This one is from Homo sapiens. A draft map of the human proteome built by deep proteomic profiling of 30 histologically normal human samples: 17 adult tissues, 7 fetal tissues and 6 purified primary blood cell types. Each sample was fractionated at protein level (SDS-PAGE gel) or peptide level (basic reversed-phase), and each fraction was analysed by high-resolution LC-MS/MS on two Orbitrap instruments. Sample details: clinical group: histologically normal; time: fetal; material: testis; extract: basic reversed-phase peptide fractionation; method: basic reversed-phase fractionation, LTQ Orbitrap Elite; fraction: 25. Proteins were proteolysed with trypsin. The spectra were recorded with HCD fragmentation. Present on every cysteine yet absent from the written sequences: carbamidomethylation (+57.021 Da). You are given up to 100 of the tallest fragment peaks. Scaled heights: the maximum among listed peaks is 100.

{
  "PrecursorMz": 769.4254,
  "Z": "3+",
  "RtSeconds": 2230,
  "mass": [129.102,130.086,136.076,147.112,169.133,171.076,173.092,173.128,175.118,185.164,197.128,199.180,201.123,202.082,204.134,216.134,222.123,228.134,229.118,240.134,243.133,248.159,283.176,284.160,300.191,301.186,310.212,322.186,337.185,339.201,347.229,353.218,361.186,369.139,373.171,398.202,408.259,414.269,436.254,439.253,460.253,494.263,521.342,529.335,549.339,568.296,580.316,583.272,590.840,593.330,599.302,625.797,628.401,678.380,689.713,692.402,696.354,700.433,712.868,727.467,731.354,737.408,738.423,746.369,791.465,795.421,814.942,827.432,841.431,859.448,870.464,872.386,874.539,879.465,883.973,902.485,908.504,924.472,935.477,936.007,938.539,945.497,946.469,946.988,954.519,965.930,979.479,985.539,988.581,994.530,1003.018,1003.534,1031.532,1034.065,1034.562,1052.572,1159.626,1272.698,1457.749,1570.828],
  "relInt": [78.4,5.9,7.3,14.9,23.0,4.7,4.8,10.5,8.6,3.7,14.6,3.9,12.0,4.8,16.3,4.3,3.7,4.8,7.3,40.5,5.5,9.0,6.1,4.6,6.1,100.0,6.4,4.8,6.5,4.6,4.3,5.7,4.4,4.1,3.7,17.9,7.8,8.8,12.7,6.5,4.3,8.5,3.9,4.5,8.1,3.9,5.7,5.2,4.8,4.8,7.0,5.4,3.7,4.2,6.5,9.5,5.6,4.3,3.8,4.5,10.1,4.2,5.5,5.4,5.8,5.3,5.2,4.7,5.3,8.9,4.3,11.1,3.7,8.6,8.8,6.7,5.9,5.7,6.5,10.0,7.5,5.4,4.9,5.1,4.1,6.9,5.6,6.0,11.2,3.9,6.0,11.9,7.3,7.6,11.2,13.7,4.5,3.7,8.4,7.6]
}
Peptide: [-17.0265]-QKPVLEEQVIKESDASKIPGK
ID confidence: high
Modifications: cyclisation to pyroglutamate on the N-terminus
Chemical formula: C102H172N26O34
Calculated mass: 2305.2529 Da
Error: +0.6 ppm
Explained intensity: 52%
Cleavages seen: 15 of 20
Source protein: Kinectin (KTN1, Q86UP2)
Residues: 121-141
Precursor neutral mass: 2305.254 Da
Ion assignments: 301.186 -> y3, 129.102 -> y1-H2O, 240.134 -> b2, 204.134 -> y2, 147.112 -> y1, 436.254 -> b4, 1003.534 -> b18²⁺, 1034.562 -> y19²⁺+i, 936.007 -> y17²⁺, 414.269 -> y4, 879.465 -> y16²⁺, 549.339 -> b5, 408.259 -> a4, 1034.065 -> y19²⁺, 1031.532 -> y10, 902.485 -> y9, 337.185 -> b3, 439.253 -> internal PVLE, 689.713 -> y19³⁺, 935.477 -> b8, 310.212 -> internal PVL, 283.176 -> y3-H2O, 985.539 -> y18²⁺, 130.086 -> y1-NH3, 580.316 -> y11²⁺, 696.354 -> internal PVLEEQ, 814.942 -> y15²⁺, 946.988 -> b17²⁺, 284.160 -> y3-NH3, 1159.626 -> y11, 870.464 -> y16-H2O²⁺, 700.433 -> y7, 678.380 -> b6, 521.342 -> a5, 994.530 -> b18-H2O²⁺, 568.296 -> internal PVLEE, 1272.698 -> y12, 222.123 -> b2-H2O